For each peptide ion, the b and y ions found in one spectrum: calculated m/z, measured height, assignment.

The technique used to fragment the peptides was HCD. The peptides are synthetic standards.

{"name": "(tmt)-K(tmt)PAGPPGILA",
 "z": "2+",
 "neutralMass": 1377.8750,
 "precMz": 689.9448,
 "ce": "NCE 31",
 "peakList": [[588.879, 999, "b8++"], [645.421, 639, "b9++"], [532.337, 360, "b7++"], [587.428, 170, "b1"], [455.300, 100, "b5++"], [567.350, 80, "y6"], [812.539, 60, "b4"], [203.139, 50, "y2"], [792.461, 50, "y9"], [755.518, 30, "b3"], [470.297, 20, "y5"], [624.372, 20, "y7"], [1176.750, 20, "b8"], [1063.666, 10, "b7"]]}

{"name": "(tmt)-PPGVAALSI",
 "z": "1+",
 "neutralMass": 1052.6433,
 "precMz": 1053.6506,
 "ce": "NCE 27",
 "peakList": [[835.524, 999, "b7"], [722.440, 629, "b6"], [922.556, 480, "b8"], [580.366, 470, "b4"], [651.403, 400, "b5"], [481.297, 80, "b3"], [327.223, 70, "b1"], [727.435, 60, "y8"], [424.276, 20, "b2"]]}

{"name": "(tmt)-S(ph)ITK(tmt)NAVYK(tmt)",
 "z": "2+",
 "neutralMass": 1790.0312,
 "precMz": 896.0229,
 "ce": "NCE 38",
 "peakList": [[539.339, 999, "y2"], [376.276, 989, "y1"], [709.445, 480, "y4"], [823.488, 440, "y5"], [641.400, 380, "y7++"], [590.876, 190, "y6++"], [638.407, 190, "y3"], [697.942, 170, "y8++"], [397.169, 150, "b1"]]}

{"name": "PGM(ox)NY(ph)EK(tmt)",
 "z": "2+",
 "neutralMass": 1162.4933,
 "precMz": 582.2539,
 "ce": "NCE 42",
 "peakList": [[376.276, 999, "y1"], [505.318, 849, "y2"], [155.081, 629, "b2"], [748.348, 440, "y3"], [862.391, 410, "y4"], [302.117, 250, "b3"], [431.699, 80, "y4++"]]}

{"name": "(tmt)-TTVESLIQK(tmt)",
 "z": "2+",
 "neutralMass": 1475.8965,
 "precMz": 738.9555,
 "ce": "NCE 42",
 "peakList": [[432.266, 999, "b2"], [376.276, 979, "y1"], [747.409, 949, "b5"], [504.334, 879, "y2"], [331.218, 819, "b1"], [660.377, 799, "b4"], [860.493, 509, "b6"], [617.418, 450, "y3"], [531.334, 440, "b3"], [817.534, 220, "y5"], [973.577, 220, "b7"], [946.577, 180, "y6"], [1101.635, 70, "b8"], [1146.693, 60, "y8"], [1045.646, 50, "y7"]]}

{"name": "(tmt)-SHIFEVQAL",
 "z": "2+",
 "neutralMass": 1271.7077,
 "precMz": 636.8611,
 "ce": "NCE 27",
 "peakList": [[535.795, 999, "b7++"], [422.232, 609, "b5++"], [571.314, 579, "b8++"], [471.766, 480, "b6++"], [942.525, 180, "b6"], [843.456, 130, "b5"], [567.345, 110, "b3"], [331.198, 90, "y3"], [714.414, 70, "b4"], [357.710, 60, "b4++"], [203.139, 50, "y2"], [454.261, 50, "b2"], [132.102, 40, "y1"], [1070.583, 30, "b7"], [430.266, 20, "y4"]]}

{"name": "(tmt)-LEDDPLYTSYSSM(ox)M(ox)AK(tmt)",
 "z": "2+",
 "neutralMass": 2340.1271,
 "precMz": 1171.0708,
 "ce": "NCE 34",
 "peakList": [[702.351, 999, "b4"], [587.324, 380, "b3"], [376.276, 130, "y1"], [472.297, 110, "b2"], [343.254, 90, "b1"], [912.488, 90, "b6"], [1075.551, 90, "b7"], [447.313, 80, "y2"], [1176.599, 30, "b8"], [1639.791, 30, "y12"], [594.348, 20, "y3"], [799.404, 20, "b5"], [915.448, 20, "y6"], [828.416, 10, "y5"], [1078.511, 10, "y7"], [1165.543, 10, "y8"], [1263.631, 10, "b9"], [1266.591, 10, "y9"], [1426.694, 10, "b10"], [1513.726, 10, "b11"]]}

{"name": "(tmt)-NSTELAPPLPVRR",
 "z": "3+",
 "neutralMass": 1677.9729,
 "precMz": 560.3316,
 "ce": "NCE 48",
 "peakList": [[661.335, 999, "b4"], [175.119, 579, "y1"], [532.293, 300, "b3"], [774.419, 220, "b5"], [344.213, 210, "b1"], [431.245, 200, "b2"], [527.341, 160, "y4"], [369.243, 130, "y6++"], [264.174, 120, "y4++"], [417.769, 80, "y7++"], [737.478, 80, "y6"], [845.457, 80, "b6"], [430.288, 70, "y3"], [320.716, 30, "y5++"], [640.425, 30, "y5"], [834.531, 30, "y7"], [331.220, 10, "y2"]]}

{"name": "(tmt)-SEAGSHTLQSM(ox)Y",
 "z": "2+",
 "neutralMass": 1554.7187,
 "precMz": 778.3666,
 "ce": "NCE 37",
 "peakList": [[450.225, 999, "b7++"], [661.335, 917, "b5"], [399.701, 598, "b6++"], [798.394, 412, "b6"], [570.796, 288, "b9++"], [899.442, 278, "b7"], [574.303, 247, "b4"], [506.767, 206, "b8++"], [446.245, 185, "b2"], [517.282, 144, "b3"], [1012.526, 134, "b8"], [329.117, 103, "y2"], [614.312, 103, "b10++"], [1140.585, 82, "b9"], [416.149, 62, "y3"], [317.202, 51, "b1"], [182.081, 41, "y1"], [544.207, 21, "y4"], [687.830, 21, "b11++"]]}

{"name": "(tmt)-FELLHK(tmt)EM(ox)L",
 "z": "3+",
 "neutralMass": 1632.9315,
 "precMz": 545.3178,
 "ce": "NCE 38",
 "peakList": [[619.365, 999, "b3"], [732.449, 898, "b4"], [506.281, 835, "b2"], [435.258, 480, "b5++"], [451.752, 215, "y5++"], [613.887, 202, "b6++"], [377.239, 126, "b1"], [508.294, 101, "y6++"], [765.438, 101, "y4"], [678.408, 76, "b7++"], [279.137, 63, "y2"], [869.508, 51, "b5"], [902.497, 51, "y5"], [132.102, 38, "y1"], [408.180, 25, "y3"], [564.836, 13, "y7++"], [629.357, 13, "y8++"]]}